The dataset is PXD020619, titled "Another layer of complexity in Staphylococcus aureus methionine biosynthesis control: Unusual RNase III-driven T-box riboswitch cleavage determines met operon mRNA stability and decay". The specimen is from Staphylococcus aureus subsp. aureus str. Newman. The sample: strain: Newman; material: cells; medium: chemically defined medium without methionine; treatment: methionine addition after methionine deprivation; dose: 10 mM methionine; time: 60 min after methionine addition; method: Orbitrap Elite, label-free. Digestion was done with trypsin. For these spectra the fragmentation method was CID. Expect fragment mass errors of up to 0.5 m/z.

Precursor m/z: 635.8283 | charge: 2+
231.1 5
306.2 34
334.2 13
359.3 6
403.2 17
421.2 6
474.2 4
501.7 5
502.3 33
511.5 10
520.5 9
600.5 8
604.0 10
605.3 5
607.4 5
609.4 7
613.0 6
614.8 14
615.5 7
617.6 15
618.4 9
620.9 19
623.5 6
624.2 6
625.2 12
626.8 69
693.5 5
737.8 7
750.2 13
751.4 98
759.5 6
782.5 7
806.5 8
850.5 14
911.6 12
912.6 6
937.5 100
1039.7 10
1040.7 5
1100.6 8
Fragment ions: 751.4 -> y(6); 850.5 -> y(7); 937.5 -> y(8); 1100.6 -> y(9); 334.2 -> b(2); 421.2 -> b(3); 520.5 -> b(4); 617.6 -> b(5); 403.2 -> b(3)-H2O; 502.3 -> b(4)-H2O; 306.2 -> a(2); 626.8 -> parent-H2O²⁺
Shortlist:
1. [+57.0215]-LYSVPWGTYK - 85%
2. anything else - 15%
Modifications: carbamidomethylation on the N-terminus; Chemical formula: C62H87N13O16; Monoisotopic mass: 1269.6394 Da; Bond coverage: 5 of 9; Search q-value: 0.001; Observed mass: 1269.642 Da